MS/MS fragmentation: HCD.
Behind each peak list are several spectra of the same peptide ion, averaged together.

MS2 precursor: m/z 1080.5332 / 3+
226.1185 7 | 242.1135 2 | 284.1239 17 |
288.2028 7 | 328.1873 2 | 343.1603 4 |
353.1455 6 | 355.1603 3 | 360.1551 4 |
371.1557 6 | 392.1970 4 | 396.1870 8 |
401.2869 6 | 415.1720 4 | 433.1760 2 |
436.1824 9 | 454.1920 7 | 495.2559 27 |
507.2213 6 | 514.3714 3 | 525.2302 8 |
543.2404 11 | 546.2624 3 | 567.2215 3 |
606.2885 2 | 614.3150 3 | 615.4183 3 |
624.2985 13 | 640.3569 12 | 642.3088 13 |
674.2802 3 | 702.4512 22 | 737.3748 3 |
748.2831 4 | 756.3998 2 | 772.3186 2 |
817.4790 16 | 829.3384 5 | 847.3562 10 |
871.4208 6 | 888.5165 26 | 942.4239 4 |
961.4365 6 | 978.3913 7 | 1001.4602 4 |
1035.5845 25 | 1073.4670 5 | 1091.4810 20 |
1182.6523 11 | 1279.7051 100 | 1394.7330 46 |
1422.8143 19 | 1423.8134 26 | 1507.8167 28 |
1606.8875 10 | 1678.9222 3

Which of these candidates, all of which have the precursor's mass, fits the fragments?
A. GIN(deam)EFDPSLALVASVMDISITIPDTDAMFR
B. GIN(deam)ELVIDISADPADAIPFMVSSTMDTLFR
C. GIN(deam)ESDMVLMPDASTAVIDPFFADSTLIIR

GIN(deam)ESDMVLMPDASTAVIDPFFADSTLIIR, listed as C.

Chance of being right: 99%
Peak annotations: 1279.71 y11; 1394.73 y12; 1507.82 y13; 888.52 y8; 1035.58 y9; 702.45 y6; 1091.48 b10; 284.12 int. PDA; 817.48 y7; 640.36 y11 2+; 543.24 int. PDASTA; 1182.65 y10; 847.36 b8; 1606.89 y14; 288.20 y2; 401.29 y3; 371.16 int. PDAS; 507.22 int. DPFF; 829.34 b8-H2O; 1073.47 b10-H2O; 942.42 b9-H2O; 392.20 int. PFF; 360.16 int. DPF; 748.28 b7; 514.37 y4; 615.42 y5; 433.18 int. SDMV; 328.19 int. VID